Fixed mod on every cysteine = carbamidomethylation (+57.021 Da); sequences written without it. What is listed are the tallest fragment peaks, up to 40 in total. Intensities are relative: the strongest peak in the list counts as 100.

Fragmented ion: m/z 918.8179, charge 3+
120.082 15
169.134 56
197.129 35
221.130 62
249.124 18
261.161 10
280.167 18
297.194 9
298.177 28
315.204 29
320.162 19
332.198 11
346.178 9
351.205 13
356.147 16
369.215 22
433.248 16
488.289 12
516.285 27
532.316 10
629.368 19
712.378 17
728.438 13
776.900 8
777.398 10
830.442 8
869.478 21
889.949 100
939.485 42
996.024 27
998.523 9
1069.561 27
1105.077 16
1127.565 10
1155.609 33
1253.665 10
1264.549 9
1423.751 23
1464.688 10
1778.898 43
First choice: TFPVTAFIVPEEPAKEEPAKEEPAK (firm)
Elemental formula: C127H196N28O40 | Precursor error: +5.6 ppm | Bond coverage: 14 of 24 | Source protein: Uncharacterized protein (AXX17_At1g09210, A0A178W8C5) | Measured neutral mass: 2753.432 Da | Order not fixed by the main ion series: T1-F2, P10-E11, P13-K15, P18-E22, P23-K25
Annotation:
m/z 889.949: y16^2
m/z 221.130: a2
m/z 169.134: internal-PV-CO
m/z 1778.898: y16
m/z 939.485: y17^2
m/z 197.129: internal-PV
m/z 1155.609: y21^2
m/z 315.204: y3
m/z 298.177: y3-NH3
m/z 516.285: internal-PVTAF
m/z 996.024: y18^2
m/z 1069.561: y19^2
m/z 1423.751: y13
m/z 369.215: internal-PVTA
m/z 869.478: y8
m/z 320.162: internal-TAF
m/z 629.368: internal-PVTAFI
m/z 249.124: b2
m/z 712.378: y13^2
m/z 433.248: internal-TAFI
m/z 356.147: internal-PEE
m/z 1105.077: y20^2
m/z 120.082: imm. F
m/z 332.198: internal-AFI
m/z 1127.565: y10
m/z 1253.665: y23^2
m/z 777.398: y14^2+i
m/z 261.161: internal-FI
m/z 998.523: y9
m/z 346.178: b3
m/z 297.194: y3-H2O
m/z 776.900: y14^2

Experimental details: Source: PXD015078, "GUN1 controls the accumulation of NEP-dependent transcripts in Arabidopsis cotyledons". Derived from Arabidopsis thaliana. Sample conditions: strain: Col-0; genotype: wild type; material: seedlings (cotyledons); treatment: lincomycin; time: 6 days after sowing; extract: soluble protein fraction. Digestion of the proteins employed trypsin. Instrument: Q Exactive.